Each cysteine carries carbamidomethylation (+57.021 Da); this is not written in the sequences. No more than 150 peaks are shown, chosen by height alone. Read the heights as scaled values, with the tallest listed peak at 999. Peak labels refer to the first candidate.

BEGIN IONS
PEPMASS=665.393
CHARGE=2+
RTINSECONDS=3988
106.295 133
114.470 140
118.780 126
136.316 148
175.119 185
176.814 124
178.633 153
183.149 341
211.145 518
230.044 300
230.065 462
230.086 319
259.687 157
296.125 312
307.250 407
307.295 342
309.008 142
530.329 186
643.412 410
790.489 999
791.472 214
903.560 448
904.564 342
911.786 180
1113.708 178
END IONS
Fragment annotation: 175.119 [y1 +R], 530.329 [y4 +LLE], 643.412 [y5 +L], 790.489 [y6 +F], 903.560 [y7 +I], 1113.708 [y9 +PL], 296.125 [b3-H2O], 904.564 [y7 isotope]
Call: ESPLIFLLLER
Assignment confidence: firm
PTMs: none | Theoretical neutral mass: 1328.7704 Da | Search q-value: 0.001 | Precursor neutral mass: 1328.771 Da | Stretches of unproven order: E1-S2, P3-L4, L8-E10

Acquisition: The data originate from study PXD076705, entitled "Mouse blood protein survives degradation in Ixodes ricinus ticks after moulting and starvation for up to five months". Material from Ixodes ricinus was analysed. Sample conditions: material: whole tick protein extract (pooled ticks). The peptides come from proteins digested with trypsin. The fragmentation method was HCD, and the measurements were made on Q Exactive HF.